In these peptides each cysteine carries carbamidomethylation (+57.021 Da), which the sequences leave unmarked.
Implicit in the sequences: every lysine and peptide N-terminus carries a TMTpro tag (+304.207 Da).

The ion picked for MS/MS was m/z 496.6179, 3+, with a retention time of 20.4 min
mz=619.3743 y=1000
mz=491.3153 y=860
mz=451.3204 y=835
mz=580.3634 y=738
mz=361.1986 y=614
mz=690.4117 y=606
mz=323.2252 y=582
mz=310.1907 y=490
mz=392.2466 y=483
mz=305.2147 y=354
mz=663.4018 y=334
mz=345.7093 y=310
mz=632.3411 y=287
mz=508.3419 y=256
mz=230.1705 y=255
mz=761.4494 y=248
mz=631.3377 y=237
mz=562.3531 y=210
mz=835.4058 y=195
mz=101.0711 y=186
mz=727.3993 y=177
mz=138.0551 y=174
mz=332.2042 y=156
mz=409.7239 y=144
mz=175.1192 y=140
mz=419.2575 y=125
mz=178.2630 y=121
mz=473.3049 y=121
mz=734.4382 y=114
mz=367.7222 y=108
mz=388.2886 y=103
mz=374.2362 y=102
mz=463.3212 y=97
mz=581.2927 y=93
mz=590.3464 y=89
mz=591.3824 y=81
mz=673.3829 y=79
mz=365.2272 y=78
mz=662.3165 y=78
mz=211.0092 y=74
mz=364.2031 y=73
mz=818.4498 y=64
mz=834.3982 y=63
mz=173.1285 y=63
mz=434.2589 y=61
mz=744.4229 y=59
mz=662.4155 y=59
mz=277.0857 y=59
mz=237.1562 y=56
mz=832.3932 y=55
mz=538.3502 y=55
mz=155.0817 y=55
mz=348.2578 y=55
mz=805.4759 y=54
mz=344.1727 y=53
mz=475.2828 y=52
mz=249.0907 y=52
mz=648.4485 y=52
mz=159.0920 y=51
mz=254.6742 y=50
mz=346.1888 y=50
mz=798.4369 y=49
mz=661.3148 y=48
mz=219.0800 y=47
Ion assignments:
b3 619.3743
b2 491.3153
y1 451.3204
y2 580.3634
b4 690.4117
b1 392.2466
cleaved tag 305.2147
y3-CH4SO 663.4018
b5 761.4494
y2-H2O 562.3531
immonium Q 101.0711
y3 727.3993
y3-CH4SO++ 332.2042
b2-H2O 473.3049
y4-CH4SO 734.4382
a2 463.3212
a3 591.3824
b4-NH3 673.3829
y3++ 364.2031
b5-NH3 744.4229
a4 662.4155
M(+15.99)E internal 277.0857
y5-CH4SO 805.4759
parent-CH4SO+++ 475.2828
M(+15.99)E-CO internal 249.0907
y4 798.4369
AM(+15.99) internal 219.0800
Likeliest peptide: SVQAAM(+15.99)EK - 0.99
PTMs: oxidation on M6
Monoisotopic mass: 1486.8311 Da
Intensity explained: 57%
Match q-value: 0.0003
Protein: Delta(3,5)-Delta(2,4)-dienoyl-CoA isomerase, mitochondrial (Ech1, O35459)
Taxon: Mus musculus
Precursor neutral mass: 1486.832 Da
Residues the ladder does not order: none

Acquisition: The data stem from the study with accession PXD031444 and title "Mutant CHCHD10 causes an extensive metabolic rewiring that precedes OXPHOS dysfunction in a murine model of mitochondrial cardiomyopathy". Species of origin: Mus musculus. Recorded for this sample: material: heart. Peptides were generated by digestion with trypsin. Measured on Orbitrap Fusion Lumos (HCD).